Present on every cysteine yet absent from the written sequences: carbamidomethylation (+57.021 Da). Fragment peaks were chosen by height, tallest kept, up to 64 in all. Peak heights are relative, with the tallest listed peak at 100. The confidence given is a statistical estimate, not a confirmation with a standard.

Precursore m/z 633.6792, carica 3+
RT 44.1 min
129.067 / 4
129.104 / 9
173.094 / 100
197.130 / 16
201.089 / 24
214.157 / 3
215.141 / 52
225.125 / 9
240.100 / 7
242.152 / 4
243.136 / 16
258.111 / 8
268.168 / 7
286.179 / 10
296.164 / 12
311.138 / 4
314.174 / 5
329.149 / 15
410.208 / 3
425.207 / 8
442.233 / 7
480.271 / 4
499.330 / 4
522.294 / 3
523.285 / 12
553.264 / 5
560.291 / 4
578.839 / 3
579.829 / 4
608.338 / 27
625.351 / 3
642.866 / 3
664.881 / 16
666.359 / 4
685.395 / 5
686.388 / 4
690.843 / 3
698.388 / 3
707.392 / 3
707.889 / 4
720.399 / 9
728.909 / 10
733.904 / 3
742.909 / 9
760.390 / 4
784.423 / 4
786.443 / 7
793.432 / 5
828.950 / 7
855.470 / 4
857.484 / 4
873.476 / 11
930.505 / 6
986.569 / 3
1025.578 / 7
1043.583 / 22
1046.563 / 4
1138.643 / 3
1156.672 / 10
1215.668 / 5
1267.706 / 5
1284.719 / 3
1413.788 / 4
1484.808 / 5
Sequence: ELAEQLGLSTGEKEKLPG [99%]
Elemental formula: C82H139N21O30; Calculated mass: 1897.9997 Da; Precursor mass error: +8.5 ppm; Intensity explained: 69%; Protein: Eukaryotic translation initiation factor 3 subunit G (EIF3G, O75821); Position in protein: 181-198; Observed mass: 1898.016 Da; Residues the ladder does not order: E1-L2, S9-T10, G11-K15, P17-G18
Ions assigned:
129.067 / 4 unknown
129.104 / 9 unknown
173.094 / 100 y2
197.130 / 16 unknown
201.089 / 24 int AE
214.157 / 3 int QL-CO
215.141 / 52 a2
225.125 / 9 b2-H2O
240.100 / 7 int EQ-H2O
242.152 / 4 int QL
243.136 / 16 b2
258.111 / 8 int EQ
268.168 / 7 y3-H2O
286.179 / 10 y3
296.164 / 12 b3-H2O
311.138 / 4 int AEQ-H2O
314.174 / 5 b3
329.149 / 15 int AEQ
410.208 / 3 unknown
425.207 / 8 b4-H2O
442.233 / 7 int LAEQ
480.271 / 4 unknown
499.330 / 4 int KEKL
522.294 / 3 unknown
523.285 / 12 y10++
553.264 / 5 b5-H2O
560.291 / 4 unknown
578.839 / 3 unknown
579.829 / 4 y11++
608.338 / 27 y12++
625.351 / 3 unknown
642.866 / 3 unknown
664.881 / 16 y13++
666.359 / 4 b6-H2O
685.395 / 5 unknown
686.388 / 4 unknown
690.843 / 3 unknown
698.388 / 3 unknown
707.392 / 3 unknown
707.889 / 4 unknown
720.399 / 9 y14-NH3++
728.909 / 10 y14++
733.904 / 3 unknown
742.909 / 9 unknown
760.390 / 4 unknown
784.423 / 4 y15-H2O++
786.443 / 7 unknown
793.432 / 5 y15++
828.950 / 7 y16++
855.470 / 4 unknown
857.484 / 4 y8
873.476 / 11 unknown
930.505 / 6 unknown
986.569 / 3 unknown
1025.578 / 7 unknown
1043.583 / 22 unknown
1046.563 / 4 unknown
1138.643 / 3 unknown
1156.672 / 10 unknown
1215.668 / 5 y12
1267.706 / 5 unknown
1284.719 / 3 unknown
1413.788 / 4 unknown
1484.808 / 5 unknown

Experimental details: Taxonomy: Homo sapiens. Fragmented by HCD.